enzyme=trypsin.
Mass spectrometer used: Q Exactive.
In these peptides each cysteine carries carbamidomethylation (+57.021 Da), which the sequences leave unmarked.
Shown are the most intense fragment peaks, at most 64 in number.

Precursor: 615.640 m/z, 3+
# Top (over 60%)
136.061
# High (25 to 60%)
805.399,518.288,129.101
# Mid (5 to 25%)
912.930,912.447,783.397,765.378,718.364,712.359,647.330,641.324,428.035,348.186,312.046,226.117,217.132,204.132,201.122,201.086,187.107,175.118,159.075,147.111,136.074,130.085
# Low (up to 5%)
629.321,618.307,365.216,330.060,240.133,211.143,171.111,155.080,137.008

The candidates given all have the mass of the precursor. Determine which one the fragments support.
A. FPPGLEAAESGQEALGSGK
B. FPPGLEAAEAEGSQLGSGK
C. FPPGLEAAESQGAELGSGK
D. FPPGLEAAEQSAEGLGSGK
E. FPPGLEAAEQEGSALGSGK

Answer D: FPPGLEAAEQSAEGLGSGK. The b and y ions that match come to 7 for A, 7 for B, 8 for C, 10 for D and 8 for E.

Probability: 0.99
Explained peaks: y1 147.111, y2 204.132, y4 348.186, y6 518.288, y7 647.330, y8 718.364, y9 805.399, b6 641.324, b7 712.359, b8 783.397, y1-H2O 129.101, y1-NH3 130.085, y2-NH3 187.107, y7-H2O 629.321, a2 217.132, int PG 155.080, int SA 159.075, int GL 171.111, int EA 201.086, int PPGL 365.216